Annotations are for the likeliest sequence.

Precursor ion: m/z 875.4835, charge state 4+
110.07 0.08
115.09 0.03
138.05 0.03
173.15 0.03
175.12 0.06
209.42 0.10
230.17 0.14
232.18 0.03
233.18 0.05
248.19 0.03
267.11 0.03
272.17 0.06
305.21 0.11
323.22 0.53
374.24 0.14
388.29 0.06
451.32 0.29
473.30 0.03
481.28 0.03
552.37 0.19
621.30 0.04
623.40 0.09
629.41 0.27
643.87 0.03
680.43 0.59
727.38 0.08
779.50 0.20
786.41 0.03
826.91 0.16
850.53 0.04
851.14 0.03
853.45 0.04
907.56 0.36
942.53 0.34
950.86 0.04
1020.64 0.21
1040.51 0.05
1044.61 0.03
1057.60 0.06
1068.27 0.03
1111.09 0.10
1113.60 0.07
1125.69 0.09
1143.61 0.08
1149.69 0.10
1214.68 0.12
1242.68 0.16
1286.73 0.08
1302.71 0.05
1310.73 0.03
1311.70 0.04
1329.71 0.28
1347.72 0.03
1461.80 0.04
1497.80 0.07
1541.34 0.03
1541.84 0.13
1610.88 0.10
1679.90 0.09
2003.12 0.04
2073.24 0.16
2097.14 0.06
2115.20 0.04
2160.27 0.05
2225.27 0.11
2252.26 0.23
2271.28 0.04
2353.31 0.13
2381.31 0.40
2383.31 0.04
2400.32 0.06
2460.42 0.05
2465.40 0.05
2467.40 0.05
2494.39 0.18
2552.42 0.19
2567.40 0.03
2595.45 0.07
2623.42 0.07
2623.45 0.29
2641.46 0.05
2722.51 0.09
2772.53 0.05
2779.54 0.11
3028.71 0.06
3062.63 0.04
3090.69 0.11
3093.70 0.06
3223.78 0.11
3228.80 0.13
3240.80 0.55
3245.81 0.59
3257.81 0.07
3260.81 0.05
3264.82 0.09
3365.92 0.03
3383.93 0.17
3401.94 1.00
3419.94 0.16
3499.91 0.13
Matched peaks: 110.07 [immonium H] | 305.21 [tag ion] | 451.32 [y1] | 552.37 [y2] | 623.40 [y3] | 643.87 [y10^2] | 680.43 [y4] | 779.50 [y5] | 850.53 [y6] | 907.56 [y7] | 1020.64 [y8] | 1149.69 [y9] | 1286.73 [y10]
Rank 1: (tmtpro)-VERSVRPTDSNVSPAISIHEIGAVGATK(tmtpro), fairly high, 90%
Molecular formula: C139[13C]14H258N40[15N]4O48; Calculated mass: 3497.9451 Da; Precursor error: -11.5 ppm; Explained intensity: 19%; Cleavages seen: 10 of 27; From protein: Phosphorylase b kinase regulatory subunit alpha, skeletal muscle isoform (PHKA1, P46020); Residues: 969-996; Taxon: Homo sapiens; Measured neutral mass: 3497.905 Da; Residues whose order the peaks leave open: V1-I18

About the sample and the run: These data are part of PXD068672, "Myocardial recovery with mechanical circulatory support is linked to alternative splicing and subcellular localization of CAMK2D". Source organism: Homo sapiens. Conditions of this sample: material: left ventricular myocardium. Cleaved with trypsin. Instrument for these spectra: Q Exactive HF-X. Charge deconvolution was applied to those fragments whose charge was readable.